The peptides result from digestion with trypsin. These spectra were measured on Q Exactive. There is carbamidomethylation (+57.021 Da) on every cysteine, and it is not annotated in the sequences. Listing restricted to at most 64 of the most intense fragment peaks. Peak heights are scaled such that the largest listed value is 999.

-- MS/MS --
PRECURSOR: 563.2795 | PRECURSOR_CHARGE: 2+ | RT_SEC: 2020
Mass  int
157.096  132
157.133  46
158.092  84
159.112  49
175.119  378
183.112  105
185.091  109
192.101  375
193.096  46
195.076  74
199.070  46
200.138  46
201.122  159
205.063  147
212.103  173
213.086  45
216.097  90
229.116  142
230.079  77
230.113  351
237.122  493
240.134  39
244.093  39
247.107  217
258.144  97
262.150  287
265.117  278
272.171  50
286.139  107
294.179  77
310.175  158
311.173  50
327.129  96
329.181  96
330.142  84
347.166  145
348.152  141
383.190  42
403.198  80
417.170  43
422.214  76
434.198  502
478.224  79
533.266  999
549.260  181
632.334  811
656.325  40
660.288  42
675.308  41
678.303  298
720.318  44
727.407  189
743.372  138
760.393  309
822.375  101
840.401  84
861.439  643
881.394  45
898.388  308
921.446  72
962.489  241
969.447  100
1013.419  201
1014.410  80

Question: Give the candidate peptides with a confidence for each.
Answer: YTTQVVSGDR
How sure: almost certain
Also possible: none found

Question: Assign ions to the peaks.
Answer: 158.092 -> y(1)-NH3+, 175.119 -> y(1)+, 212.103 -> internal TQ-H2O, 230.113 -> internal TQ, 237.122 -> a(2)+, 247.107 -> b(2)-H2O+, 265.117 -> b(2)+, 311.173 -> internal TQV-H2O, 329.181 -> internal TQV, 330.142 -> y(3)-NH3+, 347.166 -> y(3)+, 348.152 -> b(3)-H2O+, 417.170 -> y(4)-NH3+, 422.214 -> y(8)-H2O++, 434.198 -> y(4)+, 533.266 -> y(5)+, 632.334 -> y(6)+, 743.372 -> y(7)-NH3+, 760.393 -> y(7)+, 861.439 -> y(8)+, 962.489 -> y(9)+

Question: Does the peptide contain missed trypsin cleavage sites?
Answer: None were missed.

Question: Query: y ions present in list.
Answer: y1, y3, y4, y5, y6, y7, y8 and y9.

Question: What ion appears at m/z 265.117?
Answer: m/z 265.117: b(2)+, the first 2 residues (YT), charge 1+.